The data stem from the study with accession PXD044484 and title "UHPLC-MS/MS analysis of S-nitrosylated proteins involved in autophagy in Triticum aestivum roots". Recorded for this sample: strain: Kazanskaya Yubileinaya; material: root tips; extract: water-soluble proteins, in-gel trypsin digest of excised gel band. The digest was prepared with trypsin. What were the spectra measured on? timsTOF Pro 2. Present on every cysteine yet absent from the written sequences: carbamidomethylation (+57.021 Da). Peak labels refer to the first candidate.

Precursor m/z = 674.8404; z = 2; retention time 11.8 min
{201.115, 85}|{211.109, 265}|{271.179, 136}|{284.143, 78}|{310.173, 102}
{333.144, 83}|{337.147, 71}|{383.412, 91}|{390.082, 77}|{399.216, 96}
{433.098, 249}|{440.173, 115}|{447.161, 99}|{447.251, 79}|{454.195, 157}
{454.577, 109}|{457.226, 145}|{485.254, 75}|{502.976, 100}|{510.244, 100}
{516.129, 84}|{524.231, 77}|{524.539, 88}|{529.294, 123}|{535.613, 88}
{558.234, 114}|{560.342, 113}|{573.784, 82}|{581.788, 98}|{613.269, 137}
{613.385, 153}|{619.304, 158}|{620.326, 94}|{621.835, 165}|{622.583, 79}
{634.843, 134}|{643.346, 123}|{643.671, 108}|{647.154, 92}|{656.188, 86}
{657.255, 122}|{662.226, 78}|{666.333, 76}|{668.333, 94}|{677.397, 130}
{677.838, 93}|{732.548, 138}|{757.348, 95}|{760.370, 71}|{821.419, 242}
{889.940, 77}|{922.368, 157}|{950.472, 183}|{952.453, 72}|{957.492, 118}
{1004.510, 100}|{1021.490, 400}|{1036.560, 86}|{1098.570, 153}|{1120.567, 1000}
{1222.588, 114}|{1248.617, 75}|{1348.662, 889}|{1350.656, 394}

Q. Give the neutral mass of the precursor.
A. Take the m/z, subtract 1.00728, multiply what remains by 2, and you get 1347.666 Da.

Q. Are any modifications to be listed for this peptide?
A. Yes. On the peptide: oxidation on M7.

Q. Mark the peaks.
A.
mz,ion
447.251,y4
560.342,y5
821.419,y7
950.472,y8
1021.490,y9
1120.567,y10
399.216,b4
211.109,b2-H2O
310.173,b3-H2O
666.333,parent-NH3++

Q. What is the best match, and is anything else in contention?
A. EVVAENM(ox)LGDKK
Estimated confidence: confident
Lower-ranked matches: none